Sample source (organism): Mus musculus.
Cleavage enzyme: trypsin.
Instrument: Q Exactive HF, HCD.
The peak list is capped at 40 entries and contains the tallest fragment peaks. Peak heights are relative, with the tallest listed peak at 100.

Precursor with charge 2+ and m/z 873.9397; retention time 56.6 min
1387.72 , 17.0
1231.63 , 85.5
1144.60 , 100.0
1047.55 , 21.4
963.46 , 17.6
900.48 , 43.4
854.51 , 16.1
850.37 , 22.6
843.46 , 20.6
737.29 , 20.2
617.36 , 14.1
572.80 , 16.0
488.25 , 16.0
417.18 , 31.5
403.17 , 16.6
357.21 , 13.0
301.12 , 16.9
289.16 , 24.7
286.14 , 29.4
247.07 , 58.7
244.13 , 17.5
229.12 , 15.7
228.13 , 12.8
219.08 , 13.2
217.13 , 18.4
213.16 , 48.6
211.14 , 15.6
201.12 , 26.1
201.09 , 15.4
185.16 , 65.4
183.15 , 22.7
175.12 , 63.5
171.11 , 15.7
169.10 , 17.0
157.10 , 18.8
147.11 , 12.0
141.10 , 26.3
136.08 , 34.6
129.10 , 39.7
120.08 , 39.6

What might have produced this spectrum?
1) MDIGVSPFGPETIIDR (confidence 0.99)

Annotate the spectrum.
175.12 (y1), 617.36 (y5), 843.46 (y7), 900.48 (y8), 1047.55 (y9), 1144.60 (y10), 572.80 (y10 2+), 1231.63 (y11), 1387.72 (y13), 247.07 (b2), 417.18 (b4), 219.08 (a2), 129.10 (int(GV-CO)), 157.10 (int(GV)), 171.11 (int(IG)), 201.12 (int(DI-CO)), 229.12 (int(DI)), 244.13 (int(GVS)), 286.14 (int(DIG)), 357.21 (int(IGVS)), 120.08 (immonium F)

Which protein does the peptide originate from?
Low-density lipoprotein receptor-related protein 2 (Lrp2, A2ARV4), residues 4488 to 4503.

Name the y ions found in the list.
y1, y5, y7, y8, y9, y10, y11 and y13.

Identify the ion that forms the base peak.
The peak at m/z 1144.60 is y10: the last 10 residues (PFGPETIIDR), charge 1+.